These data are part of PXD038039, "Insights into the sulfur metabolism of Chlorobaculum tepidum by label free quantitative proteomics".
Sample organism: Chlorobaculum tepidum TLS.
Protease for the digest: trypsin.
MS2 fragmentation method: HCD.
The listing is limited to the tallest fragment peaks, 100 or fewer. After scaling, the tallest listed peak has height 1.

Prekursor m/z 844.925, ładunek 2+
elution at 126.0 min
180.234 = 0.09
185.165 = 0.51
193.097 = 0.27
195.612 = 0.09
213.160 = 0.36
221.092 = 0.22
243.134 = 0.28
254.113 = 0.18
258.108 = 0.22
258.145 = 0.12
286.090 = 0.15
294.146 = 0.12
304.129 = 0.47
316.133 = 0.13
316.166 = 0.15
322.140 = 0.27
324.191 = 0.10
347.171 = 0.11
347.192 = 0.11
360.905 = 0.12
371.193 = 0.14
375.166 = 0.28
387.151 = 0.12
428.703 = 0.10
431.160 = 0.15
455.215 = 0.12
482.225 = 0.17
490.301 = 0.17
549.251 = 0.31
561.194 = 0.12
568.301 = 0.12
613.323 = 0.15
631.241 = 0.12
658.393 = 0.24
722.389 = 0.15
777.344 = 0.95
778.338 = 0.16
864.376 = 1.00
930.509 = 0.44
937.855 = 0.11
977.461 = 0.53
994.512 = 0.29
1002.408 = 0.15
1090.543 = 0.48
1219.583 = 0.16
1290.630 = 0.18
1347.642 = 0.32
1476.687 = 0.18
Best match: VLEGAELLSPMSDAEK (confidence 0.99)
Formula: C72H121N17O27S
Explained intensity: 56%
Bonds covered: 10 of 15
Protein match: Chlorosome envelope protein X (csmX, Q8KEN5)
Location: 46-61
Precursor neutral mass: 1687.835 Da
Interpreted peaks: a2 at 185.165, b2 at 213.160, internal LE at 243.134, internal EGA at 258.108, y2-H2O at 258.145, internal SPM at 316.133, b3-H2O at 324.191, y3 at 347.192, internal LEGA at 371.193, internal EGAE at 387.151, internal PMSD at 431.160, y5 at 549.251, internal PMSDAE at 631.241, y7 at 777.344, y8 at 864.376, y9 at 977.461, y10 at 1090.543, y11 at 1219.583, y12 at 1290.630, y13 at 1347.642, y14 at 1476.687